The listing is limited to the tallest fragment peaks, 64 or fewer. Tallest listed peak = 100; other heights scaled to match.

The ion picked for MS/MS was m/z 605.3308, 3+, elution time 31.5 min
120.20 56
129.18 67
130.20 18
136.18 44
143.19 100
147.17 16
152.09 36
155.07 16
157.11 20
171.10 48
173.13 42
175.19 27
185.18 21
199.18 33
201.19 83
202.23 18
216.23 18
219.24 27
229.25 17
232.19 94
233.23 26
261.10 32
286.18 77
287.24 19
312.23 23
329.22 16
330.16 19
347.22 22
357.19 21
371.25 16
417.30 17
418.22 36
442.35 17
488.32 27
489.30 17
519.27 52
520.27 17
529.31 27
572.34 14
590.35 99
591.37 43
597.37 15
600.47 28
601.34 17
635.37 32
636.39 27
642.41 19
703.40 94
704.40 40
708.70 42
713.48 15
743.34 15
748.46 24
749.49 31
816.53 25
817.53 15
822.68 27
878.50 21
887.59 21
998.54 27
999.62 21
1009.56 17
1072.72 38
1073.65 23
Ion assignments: a2 (143.19); y6 (590.35); y2 (232.19); y7 (703.40); b3 (286.18); y5 (519.27); b2 (171.10); y6 isotope (591.37); y15^2+ (708.70); y7 isotope (704.40); y11 (1072.72); y4 (418.22); y1 (175.19); b11 (998.54); y17^2+ (822.68); y8 (816.53); y11 isotope (1073.65); y3 (347.22); b11 isotope (999.62); y9 (887.59); y1-18 (157.11); y3-17 (330.16); y5 isotope (520.27); y3-18 (329.22); a4 (371.25); y8 isotope (817.53); y6-18 (572.34)
Top hit: GIDIAGSKGQAIIATADGR, probability 99%
Modified residues: none | Explained intensity: 52% | Bonds covered: 13 of 18 | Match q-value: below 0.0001 | From protein: Murein hydrolase activator NlpD (nlpD, P0ADA3) | Neutral mass: 1812.971 Da | Order not shown by the fragments: G1-I2, A5-K8, G9-Q10

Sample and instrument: Taxon: Escherichia coli. Clinical Escherichia coli and Klebsiella pneumoniae isolates were profiled by whole genome sequencing, broth microdilution susceptibility testing and shotgun proteomics to see which antimicrobial resistance proteins can be detected by LC-MS/MS and explain resistance to beta-lactams, aminoglycosides and fluoroquinolones. Protein abundances, including porins, were compared between resistant and susceptible isolates. Sample conditions: material: cell pellet; medium: Mueller-Hinton II broth; time: overnight culture. Proteolytic enzyme: trypsin. Run on Orbitrap Fusion Lumos, fragmented with HCD. Fragment masses are of low resolution, good to about 0.5 m/z.